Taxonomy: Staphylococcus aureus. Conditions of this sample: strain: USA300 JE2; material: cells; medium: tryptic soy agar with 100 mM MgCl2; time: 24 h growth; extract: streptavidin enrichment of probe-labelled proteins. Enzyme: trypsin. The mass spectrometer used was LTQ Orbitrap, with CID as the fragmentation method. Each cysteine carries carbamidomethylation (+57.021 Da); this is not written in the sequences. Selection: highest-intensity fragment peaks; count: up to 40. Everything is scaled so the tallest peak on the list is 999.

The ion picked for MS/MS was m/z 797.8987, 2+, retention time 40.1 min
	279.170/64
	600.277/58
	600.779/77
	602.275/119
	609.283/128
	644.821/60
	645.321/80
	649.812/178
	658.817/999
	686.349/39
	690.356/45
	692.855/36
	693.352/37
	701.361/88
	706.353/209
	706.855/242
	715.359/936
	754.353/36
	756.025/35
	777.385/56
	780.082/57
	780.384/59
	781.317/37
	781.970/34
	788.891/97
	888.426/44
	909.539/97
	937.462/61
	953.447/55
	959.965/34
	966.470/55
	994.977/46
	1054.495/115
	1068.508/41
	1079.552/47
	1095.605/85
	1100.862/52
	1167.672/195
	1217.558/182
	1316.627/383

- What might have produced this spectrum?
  {"IPHQDYQATYVLF": "high"}

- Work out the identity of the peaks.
  279.170 = y2, 754.353 = b6, 953.447 = b8, 1054.495 = b9, 1217.558 = b10, 609.283 = b10²⁺, 1316.627 = b11, 658.817 = b11²⁺, 715.359 = b12²⁺, 600.277 = b10-H2O²⁺, 649.812 = b11-H2O²⁺, 706.353 = b12-H2O²⁺, 788.891 = prec-H2O²⁺, 600.779 = b10-H2O²⁺ isotope, 706.855 = b12-H2O²⁺ isotope